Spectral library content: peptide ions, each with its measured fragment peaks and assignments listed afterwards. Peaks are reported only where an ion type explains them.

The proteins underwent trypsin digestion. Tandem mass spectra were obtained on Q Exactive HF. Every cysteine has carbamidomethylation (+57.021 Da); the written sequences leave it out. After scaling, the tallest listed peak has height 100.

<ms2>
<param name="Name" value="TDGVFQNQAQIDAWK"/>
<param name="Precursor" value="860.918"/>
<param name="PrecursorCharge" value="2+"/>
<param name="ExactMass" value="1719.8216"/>
<mzs>120.081 129.102 147.113 159.091 201.123 217.082 229.118 274.103 300.155 333.192 345.176 373.171 404.230 502.230 519.257 632.340 760.399 831.436 942.468 959.498 1073.541 1184.574 1201.598 1202.594 1331.633 1348.665 1349.674</mzs>
<intensities>83 89 42 40 47 35 21 100 10 23 41 26 24 9 47 16 18 26 5 7 42 17 14 18 7 34 38</intensities>
<ion>"imm F" "y1-H2O" "y1" "imm W" "int ID-CO" "b2" "int ID" "b3" "int IDA" "y2" "a4" "b4" "y3" "b5-H2O" "y4" "y5" "y6" "y7" "y8-NH3" "y8" "y9" "b11-H2O" "y10" "y10 13C" "y11-NH3" "y11" "y11 13C"</ion>
</ms2>
Match confidence: confident

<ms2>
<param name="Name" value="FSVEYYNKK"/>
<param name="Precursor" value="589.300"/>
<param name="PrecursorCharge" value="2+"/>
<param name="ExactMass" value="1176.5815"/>
<mzs>84.081 120.081 129.102 136.076 147.113 159.113 187.108 201.123 207.113 217.097 229.118 235.108 243.145 275.208 299.139 316.166 327.131 389.250 413.707 422.714 441.174 472.250 515.764 552.312 715.376 826.410 844.419 943.489 1030.521</mzs>
<intensities>38 100 58 35 25 18 11 12 28 10 7 22 7 8 4 6 2 6 2 1 1 6 4 7 11 2 16 10 6</intensities>
<ion>"imm K-NH3" "imm F" "y1-H2O" "imm Y" "y1" "int SV-CO" "int SV" "int VE-CO" "a2" "b2-H2O" "int VE" "b2" "int NK" "y2" "int YY-CO" "b3-H2O" "int YY" "y3" "y6-H2O(2+)" "y6(2+)" "int YYN" "y7(2+)" "y8(2+)" "y4" "y5" "y6-H2O" "y6" "y7" "y8"</ion>
</ms2>
Match confidence: confident

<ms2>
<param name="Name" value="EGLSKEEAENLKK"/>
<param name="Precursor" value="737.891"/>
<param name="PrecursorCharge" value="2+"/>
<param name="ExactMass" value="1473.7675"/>
<mzs>102.055 129.102 147.113 169.061 187.071 198.124 201.123 216.134 242.186 275.208 282.145 315.131 369.177 388.291 515.283 544.249 544.800 588.315 644.863 664.840 673.370 702.414 728.886 831.458 960.499 1088.592 1175.626 1200.574</mzs>
<intensities>4 100 16 3 17 2 2 16 4 19 3 3 3 3 3 3 3 16 3 2 9 5 60 7 20 3 8 3</intensities>
<ion>"a1" "y1-H2O" "y1" "b2-H2O" "b2" "int SK-H2O" "int LS" "int SK" "int LK" "y2" "b3-H2O" "int AEN" "b4-H2O" "y3" "b5" "b10(2+)" "y9(2+)" "y10(2+)" "y11(2+)" "b12(2+)" "y12(2+)" "y6" "prec-H2O(2+)" "y7" "y8" "y9" "y10" "b11"</ion>
</ms2>
Match confidence: confident

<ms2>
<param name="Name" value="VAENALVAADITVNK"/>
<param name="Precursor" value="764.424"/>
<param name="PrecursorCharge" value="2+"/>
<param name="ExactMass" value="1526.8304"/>
<mzs>129.102 143.118 147.113 171.113 201.123 244.093 258.109 261.155 297.119 300.155 315.130 343.197 357.177 360.224 386.166 397.170 414.199 428.214 457.240 461.272 468.208 485.236 570.326 574.355 581.293 598.319 689.383 760.420 831.457 930.527 1043.610 1114.643 1228.682 1229.685</mzs>
<intensities>100 42 52 72 35 19 18 45 20 17 44 6 10 16 28 12 10 11 10 31 14 22 5 24 16 14 14 25 69 70 35 10 4 5</intensities>
<ion>"y1-H2O" "a2" "y1" "b2" "int TV" "int EN" "int AAD" "y2" "int AEN-H2O" "b3" "int AEN" "y3-NH3" "int VAAD" "y3" "int AENA" "b4-NH3" "b4" "int ENAL" "a5" "y4" "b5-NH3" "b5" "a6" "y5" "b6-NH3" "b6" "y6" "y7" "y8" "y9" "y10" "y11" "y12" "y12 13C"</ion>
</ms2>
Match confidence: confident

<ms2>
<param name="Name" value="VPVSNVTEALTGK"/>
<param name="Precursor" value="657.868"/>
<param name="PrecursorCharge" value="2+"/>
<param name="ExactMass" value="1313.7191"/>
<mzs>129.102 147.113 169.133 197.128 204.134 283.140 284.160 296.196 301.150 305.181 398.203 400.255 418.266 471.295 489.302 497.272 599.821 608.332 618.346 649.358 719.394 932.506 1019.537 1118.602</mzs>
<intensities>100 41 57 63 15 6 9 8 7 15 3 18 6 2 3 6 3 26 5 6 13 6 32 12</intensities>
<ion>"y1-H2O" "y1" "a2" "b2" "y2" "int VSN-H2O" "int PVS" "b3" "int VSN" "y3" "int PVSN" "y4-H2O" "y4" "y5-H2O" "y5" "b5" "y12-NH3(2+)" "y12(2+)" "y6" "prec-NH3(2+)" "y7" "y9" "y10" "y11"</ion>
</ms2>
Match confidence: confident